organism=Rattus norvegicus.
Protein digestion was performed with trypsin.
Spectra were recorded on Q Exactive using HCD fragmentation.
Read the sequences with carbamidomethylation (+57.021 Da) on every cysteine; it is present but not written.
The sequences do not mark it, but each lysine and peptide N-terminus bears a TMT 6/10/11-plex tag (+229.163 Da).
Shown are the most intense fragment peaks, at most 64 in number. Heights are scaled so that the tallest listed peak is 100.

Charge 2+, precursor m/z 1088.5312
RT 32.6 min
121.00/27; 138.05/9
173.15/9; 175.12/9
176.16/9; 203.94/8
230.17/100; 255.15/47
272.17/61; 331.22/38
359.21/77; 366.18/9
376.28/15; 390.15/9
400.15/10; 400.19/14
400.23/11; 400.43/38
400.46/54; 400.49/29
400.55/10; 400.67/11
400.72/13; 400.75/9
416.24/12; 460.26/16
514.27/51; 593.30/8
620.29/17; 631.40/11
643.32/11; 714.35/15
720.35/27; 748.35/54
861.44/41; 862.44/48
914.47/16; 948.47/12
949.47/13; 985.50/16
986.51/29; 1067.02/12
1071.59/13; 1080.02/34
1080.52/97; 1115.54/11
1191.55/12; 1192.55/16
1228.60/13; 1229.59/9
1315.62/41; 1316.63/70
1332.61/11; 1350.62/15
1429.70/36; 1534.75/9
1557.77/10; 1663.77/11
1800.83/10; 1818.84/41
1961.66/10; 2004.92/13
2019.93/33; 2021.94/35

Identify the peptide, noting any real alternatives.
ETCQLSNEASIAENQPR (confident, 99%)

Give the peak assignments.
m/z 175.12: y1
m/z 230.17: tag ion
m/z 255.15: y2-NH3
m/z 272.17: y2
m/z 331.22: a1
m/z 359.21: b1
m/z 390.15: int TCQ
m/z 400.23: y3
m/z 460.26: b2
m/z 514.27: y4
m/z 620.29: b3
m/z 643.32: y5
m/z 714.35: y6
m/z 720.35: a4
m/z 748.35: b4
m/z 861.44: b5
m/z 914.47: y8
m/z 948.47: b6
m/z 949.47: b6 13C
m/z 985.50: y9
m/z 1080.02: p-NH3^2
m/z 1191.55: b8
m/z 1192.55: b8 13C
m/z 1228.60: y11
m/z 1315.62: y12
m/z 1332.61: b10-NH3
m/z 1800.83: y16-NH3